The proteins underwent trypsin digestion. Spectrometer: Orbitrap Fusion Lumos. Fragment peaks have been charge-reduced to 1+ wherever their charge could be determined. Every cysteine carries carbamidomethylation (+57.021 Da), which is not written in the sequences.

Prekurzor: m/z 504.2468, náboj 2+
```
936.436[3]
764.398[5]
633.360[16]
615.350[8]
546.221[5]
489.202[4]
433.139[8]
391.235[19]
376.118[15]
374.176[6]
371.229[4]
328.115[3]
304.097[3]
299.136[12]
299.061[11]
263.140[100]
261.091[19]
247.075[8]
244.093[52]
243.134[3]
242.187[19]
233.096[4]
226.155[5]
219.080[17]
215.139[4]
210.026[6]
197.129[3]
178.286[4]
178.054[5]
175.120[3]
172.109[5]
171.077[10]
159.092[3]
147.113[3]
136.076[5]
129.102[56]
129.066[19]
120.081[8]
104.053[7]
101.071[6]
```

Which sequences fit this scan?
1. AGDMELKPF - 99%

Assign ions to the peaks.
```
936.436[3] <?>
764.398[5] <y6>
633.360[16] <y5>
615.350[8] <y5-H2O>
546.221[5] <?>
489.202[4] <int DMEL>
433.139[8] <int GDME>
391.235[19] <y3>
376.118[15] <int DME>
374.176[6] <int MEL>
371.229[4] <int ELK>
328.115[3] <?>
304.097[3] <int GDM>
299.136[12] <?>
299.061[11] <?>
263.140[100] <y2>
261.091[19] <int ME>
247.075[8] <int DM>
244.093[52] <b3>
243.134[3] <int EL>
242.187[19] <int LK>
233.096[4] <int ME-CO>
226.155[5] <int KP>
219.080[17] <int DM-CO>
215.139[4] <int EL-CO>
210.026[6] <?>
197.129[3] <?>
178.286[4] <?>
178.054[5] <?>
175.120[3] <?>
172.109[5] <?>
171.077[10] <?>
159.092[3] <?>
147.113[3] <?>
136.076[5] <?>
129.102[56] <?>
129.066[19] <b2>
120.081[8] <F immonium>
104.053[7] <M immonium>
101.071[6] <a2>
```

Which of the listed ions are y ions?
y2, y3, y5 and y6.

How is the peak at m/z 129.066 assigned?
The m/z 129.066 peak is b2, meaning the first 2 residues (AG), charge 1+.

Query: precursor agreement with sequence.
m/z calculated: 504.2470. Resulting error: -0.3 ppm.